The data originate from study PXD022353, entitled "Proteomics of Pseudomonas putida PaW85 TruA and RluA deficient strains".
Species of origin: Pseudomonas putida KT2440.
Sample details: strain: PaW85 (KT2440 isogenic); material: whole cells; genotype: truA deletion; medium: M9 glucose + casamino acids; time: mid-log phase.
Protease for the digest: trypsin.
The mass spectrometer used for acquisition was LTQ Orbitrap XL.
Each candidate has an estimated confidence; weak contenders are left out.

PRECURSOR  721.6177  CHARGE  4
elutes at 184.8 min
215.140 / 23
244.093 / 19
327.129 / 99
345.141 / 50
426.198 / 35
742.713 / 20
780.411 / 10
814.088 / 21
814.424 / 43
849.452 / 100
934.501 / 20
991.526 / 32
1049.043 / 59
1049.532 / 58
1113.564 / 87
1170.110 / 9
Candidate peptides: {"DAGTVTLEDNGIGMSREDVIAHLGTIAK": "90%"}
Elemental formula: C121H203N35O44S | Calculated monoisotopic mass: 2882.4444 Da | Mass error: -0.9 ppm | Share of listed intensity explained: 92% | Bonds covered: 9 of 27 | Protein: Chaperone protein HtpG (htpG, Q88FB9) | Position in protein: 75-102 | Protein's organism: Pseudomonas putida | Precursor neutral mass: 2882.442 Da | Residues whose order the peaks leave open: D1-G3, G11-I12, G13-K28
Explained peaks:
* 215.140 = TL internal
* 244.093 = b_3
* 327.129 = b_4-H2O
* 345.141 = b_4
* 426.198 = b_5-H2O
* 742.713 = y_21 3+
* 780.411 = y_22 3+
* 814.088 = y_23 3+
* 814.424 = y_23 3+ isotope
* 849.452 = y_16 2+
* 934.501 = y_18 2+
* 991.526 = y_19 2+
* 1049.043 = y_20 2+
* 1113.564 = y_21 2+
* 1170.110 = y_22 2+